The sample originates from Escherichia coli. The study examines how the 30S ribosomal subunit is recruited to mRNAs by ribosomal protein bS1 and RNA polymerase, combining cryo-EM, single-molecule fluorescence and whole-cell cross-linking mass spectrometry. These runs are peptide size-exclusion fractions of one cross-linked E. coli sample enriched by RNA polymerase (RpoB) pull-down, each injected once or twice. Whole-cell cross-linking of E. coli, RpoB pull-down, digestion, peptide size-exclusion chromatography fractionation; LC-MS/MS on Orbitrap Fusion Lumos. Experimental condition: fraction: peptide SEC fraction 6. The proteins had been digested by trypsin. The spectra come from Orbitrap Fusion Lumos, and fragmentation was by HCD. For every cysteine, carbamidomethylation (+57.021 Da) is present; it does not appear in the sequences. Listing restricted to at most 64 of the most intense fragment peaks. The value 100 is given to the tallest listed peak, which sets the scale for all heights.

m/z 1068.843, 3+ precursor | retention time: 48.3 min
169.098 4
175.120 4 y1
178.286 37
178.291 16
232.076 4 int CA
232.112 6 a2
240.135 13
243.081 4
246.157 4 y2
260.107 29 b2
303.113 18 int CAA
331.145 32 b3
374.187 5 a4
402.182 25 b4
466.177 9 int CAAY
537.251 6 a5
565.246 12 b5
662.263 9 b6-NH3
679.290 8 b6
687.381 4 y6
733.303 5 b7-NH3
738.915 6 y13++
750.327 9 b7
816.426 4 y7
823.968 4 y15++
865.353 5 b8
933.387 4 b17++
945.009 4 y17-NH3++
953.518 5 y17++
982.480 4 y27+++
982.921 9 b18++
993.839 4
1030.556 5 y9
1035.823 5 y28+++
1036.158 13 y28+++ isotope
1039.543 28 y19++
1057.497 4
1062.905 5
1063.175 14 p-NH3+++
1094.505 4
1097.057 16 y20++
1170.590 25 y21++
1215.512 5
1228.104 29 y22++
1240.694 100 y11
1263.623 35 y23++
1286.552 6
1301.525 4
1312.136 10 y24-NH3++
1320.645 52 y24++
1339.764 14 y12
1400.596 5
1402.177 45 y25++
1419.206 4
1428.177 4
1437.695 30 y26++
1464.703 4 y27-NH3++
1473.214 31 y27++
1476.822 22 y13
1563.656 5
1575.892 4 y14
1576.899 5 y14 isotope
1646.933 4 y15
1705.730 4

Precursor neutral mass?
Evaluating 3 × (m/z − 1.00728) gives 3203.507 Da.

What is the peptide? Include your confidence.
- VCAAYNADFDGDQMAVHVPLTLEAQLEAR [99%]